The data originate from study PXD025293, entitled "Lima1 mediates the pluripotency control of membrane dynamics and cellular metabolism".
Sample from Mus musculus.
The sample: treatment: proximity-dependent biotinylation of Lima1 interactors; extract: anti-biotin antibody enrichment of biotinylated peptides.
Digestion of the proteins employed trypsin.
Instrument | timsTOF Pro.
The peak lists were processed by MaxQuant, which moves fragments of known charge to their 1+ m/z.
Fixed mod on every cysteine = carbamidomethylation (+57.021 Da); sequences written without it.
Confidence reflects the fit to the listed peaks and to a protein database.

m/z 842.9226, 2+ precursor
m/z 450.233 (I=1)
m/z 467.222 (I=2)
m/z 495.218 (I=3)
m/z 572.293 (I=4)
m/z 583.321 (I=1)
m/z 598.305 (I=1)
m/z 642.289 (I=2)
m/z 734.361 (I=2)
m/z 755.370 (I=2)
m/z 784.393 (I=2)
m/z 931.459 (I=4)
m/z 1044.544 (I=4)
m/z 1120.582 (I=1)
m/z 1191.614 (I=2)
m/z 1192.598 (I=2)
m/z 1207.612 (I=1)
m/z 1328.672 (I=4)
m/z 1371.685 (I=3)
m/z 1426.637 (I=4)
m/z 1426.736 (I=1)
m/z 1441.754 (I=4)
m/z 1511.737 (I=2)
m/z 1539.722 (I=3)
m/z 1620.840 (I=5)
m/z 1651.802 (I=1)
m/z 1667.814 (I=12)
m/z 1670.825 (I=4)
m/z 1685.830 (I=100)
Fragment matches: 734.361 -> y6; 1207.612 -> y11; 1120.582 -> y10
First choice: GSGIYSSSVLHGM[Oxidation]VFK (confidence 60%)
Measured neutral mass: 1683.831 Da